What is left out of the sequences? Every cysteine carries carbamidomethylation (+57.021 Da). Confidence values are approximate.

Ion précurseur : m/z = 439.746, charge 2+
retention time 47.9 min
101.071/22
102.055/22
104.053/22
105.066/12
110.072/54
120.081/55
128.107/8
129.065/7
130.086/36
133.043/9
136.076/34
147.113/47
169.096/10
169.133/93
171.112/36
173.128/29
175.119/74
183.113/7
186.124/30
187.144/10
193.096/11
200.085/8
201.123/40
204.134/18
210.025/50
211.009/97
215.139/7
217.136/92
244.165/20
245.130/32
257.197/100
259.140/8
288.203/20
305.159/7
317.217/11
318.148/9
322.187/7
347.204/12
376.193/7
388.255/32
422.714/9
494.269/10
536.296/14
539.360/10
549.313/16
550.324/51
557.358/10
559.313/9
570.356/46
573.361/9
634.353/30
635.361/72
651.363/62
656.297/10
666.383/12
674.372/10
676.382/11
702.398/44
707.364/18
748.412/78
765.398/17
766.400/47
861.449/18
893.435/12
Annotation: y(1) (147.113) | y(2) (204.134) | y(3) (317.217) | y(4) (388.255) | y(6) (634.353) | y(7) (765.398) | b(2) (245.130) | y(1)-NH3 (130.086) | y(2)-H2O (186.124) | y(6)-CH4SO (570.356) | a(2) (217.136) | imm. M (104.053)
Suggested sequence: IMVM(ox)ALGK
Probability correct: 0.99
Not ruled out: none
Modified residues: oxidation on M4; Bond coverage: 6 of 7; Order not shown by the fragments: V3-M4

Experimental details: Species: Drosophila melanogaster. Experimental condition: strain: w1118; material: sperm from seminal vesicles; time: 7 days old; medium: cornmeal medium. Digestion was done with trypsin. Spectra from Q Exactive.